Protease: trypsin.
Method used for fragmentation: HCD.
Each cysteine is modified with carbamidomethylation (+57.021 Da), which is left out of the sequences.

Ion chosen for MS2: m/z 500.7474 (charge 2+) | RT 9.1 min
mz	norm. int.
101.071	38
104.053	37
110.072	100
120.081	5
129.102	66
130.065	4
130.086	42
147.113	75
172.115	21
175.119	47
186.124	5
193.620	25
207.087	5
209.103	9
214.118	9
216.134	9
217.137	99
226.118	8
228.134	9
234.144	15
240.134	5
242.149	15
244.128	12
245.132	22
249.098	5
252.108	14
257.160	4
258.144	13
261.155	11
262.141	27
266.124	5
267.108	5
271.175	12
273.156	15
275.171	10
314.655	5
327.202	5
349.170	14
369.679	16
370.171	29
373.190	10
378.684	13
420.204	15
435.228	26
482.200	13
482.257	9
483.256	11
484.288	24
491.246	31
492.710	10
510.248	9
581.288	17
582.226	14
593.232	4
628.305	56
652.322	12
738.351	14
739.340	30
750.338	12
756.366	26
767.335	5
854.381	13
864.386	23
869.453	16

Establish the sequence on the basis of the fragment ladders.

Taking the precursor at m/z 500.7474 with its charge of 2+, we get a neutral mass of 999.480 Da.

y-ion series, C-terminus onward, starting at 19.018 (water plus a proton):
y1 147.113: +128.095 = K
y2 262.141: +115.028 = maybe D
y3 349.170: +87.029 = S
y4 420.204: +71.034 = A
y5 491.246: +71.042 = A
y6 628.305: +137.059 = H
y7 756.366: +128.061 = Q
y8 869.453: +113.087 = L/I
Subtracting the last y ion from MH+: 131.03 = M

b ions in order from the N-terminus, measured from a proton (1.007):
b2 245.132: +244.125 = possibly F + P, or L/I + M
b3 373.190: +128.058 = Q
b4 510.248: +137.058 = H
b5 581.288: +71.040 = A
b6 652.322: +71.034 = A
b8 854.381: +202.059 = possibly A + M, or D + S
From: last b ion; to: whole peptide (MH+ - H2O); difference: 128.10 = K

Reading, N- to C-terminus: MLQHAAS[115.028 Da]K (unresolved stretches are given as masses). L is written for L/I.

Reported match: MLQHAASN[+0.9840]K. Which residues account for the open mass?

- N[+0.9840]: calculated 115.027, observed 115.028
Calculated mass 999.481 Da; observed 999.480 Da.

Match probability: 99%
Labelled peaks: [(110.072, "Imm-H"), (217.137, "a2"), (147.113, "y1"), (129.102, "y1-H2O"), (628.305, "y6"), (130.086, "y1-NH3"), (101.071, "Imm-Q"), (104.053, "Imm-M"), (491.246, "y5"), (739.340, "y7-NH3"), (370.171, "y7-NH3²⁺"), (262.141, "y2"), (435.228, "y8²⁺"), (756.366, "y7"), (245.132, "b2"), (581.288, "b5"), (869.453, "y8"), (369.679, "y7-H2O²⁺"), (420.204, "y4"), (242.149, "internal LQ"), (738.351, "y7-H2O"), (349.170, "y3"), (854.381, "b8"), (378.684, "y7²⁺"), (652.322, "b6"), (244.128, "y2-H2O"), (373.190, "b3"), (510.248, "b4"), (482.257, "a4"), (209.103, "internal HA"), (314.655, "y6²⁺"), (266.124, "internal QH")]